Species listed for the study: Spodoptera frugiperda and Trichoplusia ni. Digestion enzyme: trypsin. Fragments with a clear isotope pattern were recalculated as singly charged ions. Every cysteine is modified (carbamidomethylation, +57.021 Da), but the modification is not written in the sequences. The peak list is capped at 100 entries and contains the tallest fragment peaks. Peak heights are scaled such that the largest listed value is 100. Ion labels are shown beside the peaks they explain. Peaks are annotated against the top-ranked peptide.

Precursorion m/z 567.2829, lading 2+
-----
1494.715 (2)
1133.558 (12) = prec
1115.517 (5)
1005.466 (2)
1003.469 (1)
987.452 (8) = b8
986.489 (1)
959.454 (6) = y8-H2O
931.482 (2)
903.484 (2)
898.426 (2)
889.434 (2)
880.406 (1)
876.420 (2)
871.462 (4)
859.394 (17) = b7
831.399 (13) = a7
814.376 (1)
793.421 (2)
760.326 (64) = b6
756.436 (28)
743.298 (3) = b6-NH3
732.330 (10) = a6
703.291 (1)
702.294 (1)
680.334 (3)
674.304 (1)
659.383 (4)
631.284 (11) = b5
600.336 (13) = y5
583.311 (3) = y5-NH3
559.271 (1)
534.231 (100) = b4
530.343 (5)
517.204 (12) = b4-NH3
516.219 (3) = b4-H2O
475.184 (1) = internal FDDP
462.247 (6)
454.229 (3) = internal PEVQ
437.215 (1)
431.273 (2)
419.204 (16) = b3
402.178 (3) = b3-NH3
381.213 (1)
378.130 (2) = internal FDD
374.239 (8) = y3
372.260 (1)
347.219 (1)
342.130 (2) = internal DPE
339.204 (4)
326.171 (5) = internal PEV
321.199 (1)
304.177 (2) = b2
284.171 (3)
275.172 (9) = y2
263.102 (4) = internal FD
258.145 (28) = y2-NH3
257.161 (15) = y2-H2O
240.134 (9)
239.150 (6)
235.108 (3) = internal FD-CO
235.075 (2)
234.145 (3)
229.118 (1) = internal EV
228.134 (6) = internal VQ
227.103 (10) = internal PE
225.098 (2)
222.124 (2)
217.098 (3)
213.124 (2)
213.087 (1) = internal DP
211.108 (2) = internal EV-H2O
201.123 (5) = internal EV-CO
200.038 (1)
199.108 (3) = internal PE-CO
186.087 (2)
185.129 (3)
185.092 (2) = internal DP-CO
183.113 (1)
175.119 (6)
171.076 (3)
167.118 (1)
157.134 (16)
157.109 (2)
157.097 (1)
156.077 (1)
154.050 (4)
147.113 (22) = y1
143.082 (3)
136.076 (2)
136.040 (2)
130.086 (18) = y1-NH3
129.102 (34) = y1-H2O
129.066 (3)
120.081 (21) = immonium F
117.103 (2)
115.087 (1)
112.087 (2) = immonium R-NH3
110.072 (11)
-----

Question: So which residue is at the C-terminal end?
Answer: Lysine [K].

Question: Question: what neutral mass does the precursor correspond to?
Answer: By the relation M = (m/z − 1.00728) × 2, M is 1132.551 Da.

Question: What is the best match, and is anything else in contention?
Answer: RFDDPEVQK
Probability correct: 0.99

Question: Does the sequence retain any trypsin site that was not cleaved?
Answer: The number of missed sites is 1: after R1.

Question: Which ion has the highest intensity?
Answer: The peak at m/z 534.231 is b4: the first 4 residues (RFDD), charge 1+.